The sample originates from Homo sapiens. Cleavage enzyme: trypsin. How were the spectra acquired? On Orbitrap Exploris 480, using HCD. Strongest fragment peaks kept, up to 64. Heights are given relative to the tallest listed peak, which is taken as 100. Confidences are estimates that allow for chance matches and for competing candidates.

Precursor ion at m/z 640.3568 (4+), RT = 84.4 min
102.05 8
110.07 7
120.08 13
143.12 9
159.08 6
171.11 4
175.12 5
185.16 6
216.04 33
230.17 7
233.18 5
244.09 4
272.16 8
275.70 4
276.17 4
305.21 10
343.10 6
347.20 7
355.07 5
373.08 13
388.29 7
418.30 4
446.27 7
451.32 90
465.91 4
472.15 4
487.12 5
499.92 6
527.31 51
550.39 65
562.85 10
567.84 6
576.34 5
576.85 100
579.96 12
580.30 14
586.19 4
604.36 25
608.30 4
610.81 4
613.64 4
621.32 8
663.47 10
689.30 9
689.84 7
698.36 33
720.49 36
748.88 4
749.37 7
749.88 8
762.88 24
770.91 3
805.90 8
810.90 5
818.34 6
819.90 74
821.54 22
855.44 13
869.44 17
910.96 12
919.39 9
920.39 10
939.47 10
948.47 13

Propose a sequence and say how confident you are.
[TMTpro]-SNDK[TMTpro]VY[Phospho]ENVTGLVK[TMTpro]
Reliability: 0.99

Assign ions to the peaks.
102.05 = E immonium | 143.12 = int GL-CO | 159.08 = int TG | 171.11 = int GL | 216.04 = Y(ph) immonium | 244.09 = int EN | 272.16 = int TGL | 275.70 = y2++ | 305.21 = tag ion | 343.10 = int VY[Phospho] | 355.07 = int Y[Phospho]E-H2O | 373.08 = int Y[Phospho]E | 451.32 = y1 | 472.15 = int VY[Phospho]E | 487.12 = int Y[Phospho]EN | 527.31 = b4++ | 550.39 = y2 | 567.84 = b5-H2O++ | 576.85 = b5++ | 586.19 = int VY[Phospho]EN | 621.32 = b3 | 663.47 = y3 | 698.36 = b6++ | 720.49 = y4 | 762.88 = b7++ | 810.90 = b8-H2O++ | 819.90 = b8++ | 821.54 = y5 | 869.44 = b9++ | 910.96 = b10-H2O++ | 939.47 = b11-H2O++ | 948.47 = b11++

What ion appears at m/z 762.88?
The peak at m/z 762.88 is the ion b7++, which here means the first 7 residues (SNDKVYE), charge 2+.

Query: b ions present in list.
b3, b4, b5, b6, b7, b8, b9 and b11.